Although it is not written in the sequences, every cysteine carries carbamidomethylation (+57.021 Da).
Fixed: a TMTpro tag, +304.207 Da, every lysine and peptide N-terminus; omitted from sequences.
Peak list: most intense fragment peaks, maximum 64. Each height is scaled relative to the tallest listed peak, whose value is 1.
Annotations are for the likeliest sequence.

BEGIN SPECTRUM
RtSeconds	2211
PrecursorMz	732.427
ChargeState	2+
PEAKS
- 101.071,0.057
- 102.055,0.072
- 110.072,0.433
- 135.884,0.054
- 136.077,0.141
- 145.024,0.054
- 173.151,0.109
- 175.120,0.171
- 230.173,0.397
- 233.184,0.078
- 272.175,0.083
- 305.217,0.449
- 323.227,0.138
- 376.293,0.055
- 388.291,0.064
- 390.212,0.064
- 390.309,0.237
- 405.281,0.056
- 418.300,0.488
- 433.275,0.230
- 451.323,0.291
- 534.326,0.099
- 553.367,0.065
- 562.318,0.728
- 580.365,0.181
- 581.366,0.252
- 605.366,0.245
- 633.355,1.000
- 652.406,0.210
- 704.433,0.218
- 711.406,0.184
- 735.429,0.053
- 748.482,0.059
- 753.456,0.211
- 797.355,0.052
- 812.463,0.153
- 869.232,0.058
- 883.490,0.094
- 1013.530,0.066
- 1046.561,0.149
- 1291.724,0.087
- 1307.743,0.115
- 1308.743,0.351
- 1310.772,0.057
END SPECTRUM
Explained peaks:
102.055: immonium E
136.077: immonium Y
305.217: intact tag
390.309: a1
418.300: b1
451.323: y1
553.367: a2
580.365: y2
581.366: b2
652.406: b3
711.406: y3
735.429: b4-H2O
753.456: b4
812.463: y4
883.490: y5
1013.530: b6
1046.561: y6
Candidate peptides:
#1 LYATMEK [99%]
PTMs: only the fixed ones; Molecular formula: C54[13C]14H112N10[15N]4O18S; Calculated mass: 1462.8351 Da; Intensity explained: 39%; Residues whose order the peaks leave open: none

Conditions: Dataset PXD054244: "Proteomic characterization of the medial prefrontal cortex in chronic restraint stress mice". The biological source of the sample is Mus musculus. Sample details: material: medial prefrontal cortex. The digestion used trypsin. Data acquired on Orbitrap Fusion Lumos.